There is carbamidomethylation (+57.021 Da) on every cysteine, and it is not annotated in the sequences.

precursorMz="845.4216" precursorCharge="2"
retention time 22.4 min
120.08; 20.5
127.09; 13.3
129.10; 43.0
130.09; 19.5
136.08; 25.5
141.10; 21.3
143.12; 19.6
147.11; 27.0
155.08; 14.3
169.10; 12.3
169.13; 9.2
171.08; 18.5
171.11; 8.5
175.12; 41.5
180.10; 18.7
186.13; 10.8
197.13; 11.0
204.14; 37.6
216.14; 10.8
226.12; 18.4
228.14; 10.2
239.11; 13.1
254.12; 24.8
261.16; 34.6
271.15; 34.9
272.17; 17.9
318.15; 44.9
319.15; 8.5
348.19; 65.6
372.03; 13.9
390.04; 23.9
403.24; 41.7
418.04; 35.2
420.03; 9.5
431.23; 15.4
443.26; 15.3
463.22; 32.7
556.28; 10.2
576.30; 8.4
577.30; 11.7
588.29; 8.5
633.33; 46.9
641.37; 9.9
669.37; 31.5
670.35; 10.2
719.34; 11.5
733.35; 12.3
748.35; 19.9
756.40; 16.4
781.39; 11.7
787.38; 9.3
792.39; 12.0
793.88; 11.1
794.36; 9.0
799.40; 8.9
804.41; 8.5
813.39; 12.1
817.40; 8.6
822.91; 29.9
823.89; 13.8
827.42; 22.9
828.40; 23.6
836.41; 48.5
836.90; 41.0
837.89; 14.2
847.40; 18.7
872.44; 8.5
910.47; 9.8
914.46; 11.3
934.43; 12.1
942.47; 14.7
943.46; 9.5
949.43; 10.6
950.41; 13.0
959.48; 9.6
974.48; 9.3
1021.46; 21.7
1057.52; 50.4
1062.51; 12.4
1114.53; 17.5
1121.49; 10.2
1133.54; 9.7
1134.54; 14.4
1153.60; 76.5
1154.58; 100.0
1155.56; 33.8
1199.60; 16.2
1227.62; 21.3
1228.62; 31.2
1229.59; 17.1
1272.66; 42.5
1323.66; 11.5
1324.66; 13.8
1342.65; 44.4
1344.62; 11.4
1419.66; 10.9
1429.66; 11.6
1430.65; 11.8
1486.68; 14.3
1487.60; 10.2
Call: not identified

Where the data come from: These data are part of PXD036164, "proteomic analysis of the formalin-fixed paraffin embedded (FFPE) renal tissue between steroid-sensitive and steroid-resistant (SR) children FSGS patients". Origin (species): Homo sapiens. Experimental condition: material: kidney biopsy, formalin-fixed paraffin-embedded; clinical group: focal segmental glomerulosclerosis (children). Proteins were digested with trypsin. Instrument: Q Exactive HF, HCD.